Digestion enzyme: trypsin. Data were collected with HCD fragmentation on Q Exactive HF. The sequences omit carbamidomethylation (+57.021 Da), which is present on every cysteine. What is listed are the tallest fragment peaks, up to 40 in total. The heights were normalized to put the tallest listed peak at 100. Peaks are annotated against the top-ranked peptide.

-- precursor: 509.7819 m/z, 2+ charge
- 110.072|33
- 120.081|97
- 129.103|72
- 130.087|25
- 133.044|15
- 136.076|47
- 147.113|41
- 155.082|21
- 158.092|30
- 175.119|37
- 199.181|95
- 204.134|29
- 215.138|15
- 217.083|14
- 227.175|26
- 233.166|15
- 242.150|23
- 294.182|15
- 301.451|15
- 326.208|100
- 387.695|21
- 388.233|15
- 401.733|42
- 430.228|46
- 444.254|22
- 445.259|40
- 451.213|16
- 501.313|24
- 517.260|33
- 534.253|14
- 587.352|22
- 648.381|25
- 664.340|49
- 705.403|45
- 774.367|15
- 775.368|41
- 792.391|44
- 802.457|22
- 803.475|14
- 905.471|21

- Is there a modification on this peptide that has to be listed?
  Nope.

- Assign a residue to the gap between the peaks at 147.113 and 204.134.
  The interval measures 57.021 and matches glycine (G), residue mass 57.021.

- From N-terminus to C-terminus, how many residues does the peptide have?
  The peptide is 9 residues long.

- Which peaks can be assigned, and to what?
  147.113 -> y1 +K | 204.134 -> y2 +G | 430.228 -> y4 +PE | 517.260 -> y5 +S | 792.391 -> y7 +QF | 905.471 -> y8 +L | 227.175 -> b2 +IL | 129.103 -> y1-H2O | 130.087 -> y1-NH3 | 775.368 -> y7-NH3 | 387.695 -> y7-H2O²⁺ | 199.181 -> a2 | 242.150 -> LQ internal | 120.081 -> imm. F

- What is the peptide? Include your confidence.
  ILQFSPEGK (99%)

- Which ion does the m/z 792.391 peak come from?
  The peak at m/z 792.391 belongs to y7, i.e. the last 7 residues (QFSPEGK), charge 1+.

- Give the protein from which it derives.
  Peptidyl-glycine alpha-amidating monooxygenase isoform X1 (pam, A0A8M2B2D2), residues 650 to 658.

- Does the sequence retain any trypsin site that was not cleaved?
  Missed cleavages: none.